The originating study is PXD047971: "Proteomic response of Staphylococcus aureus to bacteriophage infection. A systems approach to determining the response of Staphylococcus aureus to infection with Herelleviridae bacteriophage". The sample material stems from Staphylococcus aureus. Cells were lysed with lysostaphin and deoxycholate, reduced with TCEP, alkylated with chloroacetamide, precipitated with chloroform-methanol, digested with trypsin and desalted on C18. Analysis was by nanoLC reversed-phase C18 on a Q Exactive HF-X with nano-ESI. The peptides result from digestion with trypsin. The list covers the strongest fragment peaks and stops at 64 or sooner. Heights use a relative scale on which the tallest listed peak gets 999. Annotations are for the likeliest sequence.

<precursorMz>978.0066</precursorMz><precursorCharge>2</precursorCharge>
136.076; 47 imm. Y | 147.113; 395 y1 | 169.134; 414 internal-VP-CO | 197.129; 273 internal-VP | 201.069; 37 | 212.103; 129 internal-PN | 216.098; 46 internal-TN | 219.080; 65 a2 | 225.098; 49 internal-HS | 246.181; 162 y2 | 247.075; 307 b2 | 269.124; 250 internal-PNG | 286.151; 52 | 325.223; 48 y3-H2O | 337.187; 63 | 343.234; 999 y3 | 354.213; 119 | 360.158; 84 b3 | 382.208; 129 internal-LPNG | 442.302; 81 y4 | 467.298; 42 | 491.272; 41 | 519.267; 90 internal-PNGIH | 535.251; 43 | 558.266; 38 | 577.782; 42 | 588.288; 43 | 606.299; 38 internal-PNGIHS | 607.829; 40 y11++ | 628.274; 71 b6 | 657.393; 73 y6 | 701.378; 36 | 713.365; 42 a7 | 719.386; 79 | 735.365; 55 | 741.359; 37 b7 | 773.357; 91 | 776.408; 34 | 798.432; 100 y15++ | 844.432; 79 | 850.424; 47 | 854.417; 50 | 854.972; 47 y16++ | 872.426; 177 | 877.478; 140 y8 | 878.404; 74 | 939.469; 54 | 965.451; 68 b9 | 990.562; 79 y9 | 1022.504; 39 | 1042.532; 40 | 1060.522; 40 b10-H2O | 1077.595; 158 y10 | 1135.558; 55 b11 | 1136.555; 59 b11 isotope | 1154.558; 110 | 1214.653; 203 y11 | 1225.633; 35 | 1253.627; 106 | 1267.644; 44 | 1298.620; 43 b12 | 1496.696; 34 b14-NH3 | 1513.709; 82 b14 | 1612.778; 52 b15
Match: MDLPNGIHSLGYTNVPVK
Certainty: 0.99
Chemical formula: C87H139N23O26S
Calculated mass: 1953.9982 Da
Cleavages seen: 13 of 17
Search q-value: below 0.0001
Species: Staphylococcus aureus
Order not fixed by the main ion series: M1-D2, P4-G6, T13-N14